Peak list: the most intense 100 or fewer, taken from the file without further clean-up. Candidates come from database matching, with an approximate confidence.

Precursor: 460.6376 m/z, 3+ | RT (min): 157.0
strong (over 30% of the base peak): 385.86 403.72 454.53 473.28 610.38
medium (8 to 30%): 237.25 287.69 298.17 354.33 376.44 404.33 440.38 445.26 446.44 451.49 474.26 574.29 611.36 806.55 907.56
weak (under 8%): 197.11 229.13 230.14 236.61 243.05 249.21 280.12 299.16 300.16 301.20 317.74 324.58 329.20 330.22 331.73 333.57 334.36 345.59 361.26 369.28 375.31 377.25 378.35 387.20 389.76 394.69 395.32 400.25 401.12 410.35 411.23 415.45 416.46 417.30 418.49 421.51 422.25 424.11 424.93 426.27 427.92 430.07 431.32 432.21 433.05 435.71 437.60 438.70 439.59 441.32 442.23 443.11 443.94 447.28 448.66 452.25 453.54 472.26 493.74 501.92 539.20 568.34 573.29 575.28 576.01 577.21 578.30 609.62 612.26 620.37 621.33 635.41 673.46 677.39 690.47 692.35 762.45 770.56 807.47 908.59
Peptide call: [TMT6plex]-GIPIPVTPK[TMT6plex], probability 0.99
Modifications: a TMT 6/10/11-plex tag on the N-terminus and a TMT 6/10/11-plex tag on K9
Formula: C60[13C]8H116N12[15N]2O15
Precursor error: -3.2 ppm
Bonds covered: 5 of 8
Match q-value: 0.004
Measured neutral mass: 1378.891 Da
Order taken from the database: G1-I2, P3-I4, P8-K9
Assignments: y2++ at 237.25 | y3++ at 287.69 | b5++ at 354.33 | y5++ at 385.86 | b2 at 400.25 | b6++ at 403.72 | b7-H2O++ at 445.26 | y2 at 473.28 | y2 13C at 474.26 | y3 at 574.29 | y3 13C at 575.28 | b4 at 610.38 | b4 13C at 611.36 | y4 at 673.46 | y5 at 770.56 | b6 at 806.55 | b6 13C at 807.47 | b7 at 907.56 | b7 13C at 908.59

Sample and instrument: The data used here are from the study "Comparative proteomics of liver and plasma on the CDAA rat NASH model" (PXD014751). The origin of the sample is Rattus norvegicus. Conditions of this sample: strain: Han Wistar (RjHan:WI); time: 12 weeks on diet; diet: CDAA and CSAA animals mixed in one TMT plex. Protease: trypsin. Measured on Orbitrap Fusion Lumos (CID). Fragment masses are of low resolution, good to about 0.5 m/z.